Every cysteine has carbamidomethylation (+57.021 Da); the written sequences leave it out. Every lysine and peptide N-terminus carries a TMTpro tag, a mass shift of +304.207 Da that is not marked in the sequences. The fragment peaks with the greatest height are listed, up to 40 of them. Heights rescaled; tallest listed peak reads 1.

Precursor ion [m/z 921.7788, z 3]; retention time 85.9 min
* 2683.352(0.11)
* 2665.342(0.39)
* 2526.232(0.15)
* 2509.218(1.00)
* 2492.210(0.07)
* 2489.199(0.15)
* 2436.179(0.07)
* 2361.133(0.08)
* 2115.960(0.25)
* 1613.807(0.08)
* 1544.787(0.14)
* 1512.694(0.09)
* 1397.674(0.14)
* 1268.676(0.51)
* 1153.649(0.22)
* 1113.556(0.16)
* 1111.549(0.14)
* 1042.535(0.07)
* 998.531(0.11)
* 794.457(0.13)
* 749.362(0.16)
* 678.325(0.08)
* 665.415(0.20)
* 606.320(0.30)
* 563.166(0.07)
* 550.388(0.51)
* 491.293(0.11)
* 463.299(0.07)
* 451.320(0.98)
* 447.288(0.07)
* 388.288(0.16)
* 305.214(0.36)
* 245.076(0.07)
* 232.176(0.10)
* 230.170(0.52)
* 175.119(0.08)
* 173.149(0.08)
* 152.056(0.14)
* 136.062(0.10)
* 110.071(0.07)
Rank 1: WDKDDFES(ph)EEEDVK (prob. 99%)
Error: -0.0 ppm
Intensity explained: 50%
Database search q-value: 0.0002
From protein: E3 ubiquitin-protein ligase RBBP6 (Rbbp6, P97868)
Protein positions: 1322-1335
What each peak is: y1 at 451.320; y2 at 550.388; y3 at 665.415; y4 at 794.457; b1 at 491.293; b2 at 606.320; b4 at 1153.649; b5 at 1268.676; b7 at 1544.787; y9-H3PO4 at 1397.674; y10-H3PO4 at 1512.694; b8-H3PO4 at 1613.807; b12-H3PO4 at 2115.960; a1 at 463.299; int ED at 245.076; cleaved tag at 305.214

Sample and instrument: This sample is of Mus musculus origin. The sample: material: chondrocytes; extract: phosphopeptide enriched (Fe-NTA); fraction: 06. The protein sample was treated with trypsin for digestion. Instrument = Orbitrap Fusion Lumos.